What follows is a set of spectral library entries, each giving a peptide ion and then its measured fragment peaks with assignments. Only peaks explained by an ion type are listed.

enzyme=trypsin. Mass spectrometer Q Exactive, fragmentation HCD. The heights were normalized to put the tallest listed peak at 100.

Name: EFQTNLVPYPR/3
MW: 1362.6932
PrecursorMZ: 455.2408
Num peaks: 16
101.072 5 immonium Q
102.056 7 a1
120.082 21 immonium F
136.076 11 immonium Y
175.120 12 y1
216.099 4 TN internal
228.135 12 NL internal
255.146 10 y2-NH3
266.649 14 y4++
272.173 12 y2
387.168 7 b3-H2O
532.291 100 y4
602.261 7 b5-H2O
620.274 6 b5
715.345 13 b6-H2O
733.355 10 b6
How sure: secure